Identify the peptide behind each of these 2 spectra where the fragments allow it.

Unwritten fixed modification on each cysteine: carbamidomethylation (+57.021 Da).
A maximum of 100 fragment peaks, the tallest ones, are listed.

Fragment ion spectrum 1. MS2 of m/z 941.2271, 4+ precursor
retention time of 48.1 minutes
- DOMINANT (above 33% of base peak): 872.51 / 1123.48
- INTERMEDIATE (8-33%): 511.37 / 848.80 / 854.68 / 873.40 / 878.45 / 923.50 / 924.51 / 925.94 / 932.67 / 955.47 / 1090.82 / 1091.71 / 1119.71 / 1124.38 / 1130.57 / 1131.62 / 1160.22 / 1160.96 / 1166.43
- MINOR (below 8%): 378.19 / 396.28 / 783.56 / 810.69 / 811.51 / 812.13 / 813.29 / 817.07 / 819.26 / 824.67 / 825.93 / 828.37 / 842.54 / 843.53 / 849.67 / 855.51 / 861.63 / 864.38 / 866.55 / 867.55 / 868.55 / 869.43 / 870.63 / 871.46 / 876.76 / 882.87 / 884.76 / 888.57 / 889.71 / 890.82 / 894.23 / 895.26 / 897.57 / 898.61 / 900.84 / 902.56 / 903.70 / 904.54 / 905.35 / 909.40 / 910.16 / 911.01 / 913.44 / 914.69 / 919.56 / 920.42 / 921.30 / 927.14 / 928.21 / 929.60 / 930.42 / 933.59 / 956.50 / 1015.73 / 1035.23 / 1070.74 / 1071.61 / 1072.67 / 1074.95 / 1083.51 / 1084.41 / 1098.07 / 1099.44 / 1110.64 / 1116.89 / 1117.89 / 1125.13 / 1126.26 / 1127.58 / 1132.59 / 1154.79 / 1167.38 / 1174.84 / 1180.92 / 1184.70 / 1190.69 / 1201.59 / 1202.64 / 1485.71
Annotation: 396.28 = b3; 854.68 = b23+++; 872.51 = b24-H2O+++ or b24-NH3+++; 878.45 = b24+++; 925.94 = b17-H2O++; 932.67 = b9; 933.59 = b9 isotope; 1090.82 = y31+++ or b20-H2O++; 1130.57 = y11; 1201.59 = y12; 1202.64 = y12 isotope
Best hit: EHEPPGALTELDLSHNQLSELHLAPGLASCLGSLR (favoured)

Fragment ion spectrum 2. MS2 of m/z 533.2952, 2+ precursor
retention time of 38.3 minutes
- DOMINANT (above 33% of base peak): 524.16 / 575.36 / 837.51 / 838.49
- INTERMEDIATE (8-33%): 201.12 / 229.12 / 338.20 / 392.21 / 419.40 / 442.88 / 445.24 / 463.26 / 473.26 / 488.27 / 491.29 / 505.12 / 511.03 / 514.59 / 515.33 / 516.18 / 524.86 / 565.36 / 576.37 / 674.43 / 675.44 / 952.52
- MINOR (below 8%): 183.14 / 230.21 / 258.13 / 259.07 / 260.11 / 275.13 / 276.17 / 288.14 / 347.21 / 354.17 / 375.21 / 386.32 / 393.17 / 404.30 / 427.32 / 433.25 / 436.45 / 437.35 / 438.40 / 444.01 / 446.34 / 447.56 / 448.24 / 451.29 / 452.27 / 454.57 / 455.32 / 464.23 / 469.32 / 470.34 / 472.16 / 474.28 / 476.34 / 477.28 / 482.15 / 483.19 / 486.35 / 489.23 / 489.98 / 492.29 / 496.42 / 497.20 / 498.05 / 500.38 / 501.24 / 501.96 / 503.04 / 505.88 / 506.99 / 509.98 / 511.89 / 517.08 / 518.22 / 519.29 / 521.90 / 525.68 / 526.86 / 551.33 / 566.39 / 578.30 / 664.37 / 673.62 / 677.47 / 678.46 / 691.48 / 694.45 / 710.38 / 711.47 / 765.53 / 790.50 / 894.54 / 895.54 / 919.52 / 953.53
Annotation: 201.12 = a2; 229.12 = b2; 338.20 = y6++; 392.21 = b3; 393.17 = b3 isotope; 419.40 = y7++; 524.16 = precursor-H2O++; 674.43 = y6; 675.44 = y6 isotope; 677.47 = b6; 837.51 = y7; 838.49 = y7 isotope; 919.52 = b8; 952.52 = y8; 953.53 = y8 isotope
Best hit: LDYITAEIK (favoured)

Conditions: Synthetic tryptic peptide pools, 1 h LC gradient, Orbitrap Fusion Lumos, DDA with HCD, ion trap CID, ETD fragmentation methods. Fragmentation used: CID. Fragment m/z values are accurate only to about 0.5. Origin: chemical peptide synthesis.